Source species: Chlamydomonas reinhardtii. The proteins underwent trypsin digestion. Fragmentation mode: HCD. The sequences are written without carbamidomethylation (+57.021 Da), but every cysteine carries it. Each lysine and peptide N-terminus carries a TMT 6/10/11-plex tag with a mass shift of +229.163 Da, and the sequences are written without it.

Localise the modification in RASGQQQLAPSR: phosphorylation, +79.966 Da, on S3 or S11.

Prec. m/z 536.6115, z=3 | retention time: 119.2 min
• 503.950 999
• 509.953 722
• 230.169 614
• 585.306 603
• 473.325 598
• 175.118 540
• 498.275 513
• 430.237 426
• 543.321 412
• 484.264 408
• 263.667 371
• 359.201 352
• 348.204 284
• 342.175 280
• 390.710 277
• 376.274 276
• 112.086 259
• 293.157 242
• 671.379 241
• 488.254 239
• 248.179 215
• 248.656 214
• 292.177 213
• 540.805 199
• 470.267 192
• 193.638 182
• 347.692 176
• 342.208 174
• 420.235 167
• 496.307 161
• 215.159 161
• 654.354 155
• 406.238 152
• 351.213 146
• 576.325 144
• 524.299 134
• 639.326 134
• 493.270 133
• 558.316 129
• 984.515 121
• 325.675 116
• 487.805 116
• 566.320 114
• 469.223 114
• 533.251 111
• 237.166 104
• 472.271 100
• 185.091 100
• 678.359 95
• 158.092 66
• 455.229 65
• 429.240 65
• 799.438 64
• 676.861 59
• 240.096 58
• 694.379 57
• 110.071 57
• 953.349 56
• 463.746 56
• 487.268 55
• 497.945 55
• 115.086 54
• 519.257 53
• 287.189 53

Ion evidence (y3 at 359.201, y4 at 430.237 and y5 at 543.321) fits S3, not S11. It sits on S3: RAS[Phospho]GQQQLAPSR.

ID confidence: 99%
Peak identities: imm(R-NH3) = 112.086, y1-NH3 = 158.092, y1 = 175.118, PS internal = 185.091, b1++ = 193.638, cleaved tag = 230.169, b3-H3PO4++ = 263.667, b4-H3PO4++ = 292.177, y3-NH3 = 342.175, y3 = 359.201, b6-H3PO4++ = 420.235, y4 = 430.237, b6++ = 469.223, b7-H3PO4++ = 484.264, precursor-H3PO4+++ = 503.950, b7++ = 533.251, b8-H3PO4++ = 540.805, y5 = 543.321, b9-H3PO4++ = 576.325, y6-NH3 = 654.354, y6 = 671.379, y7 = 799.438, y9 = 984.515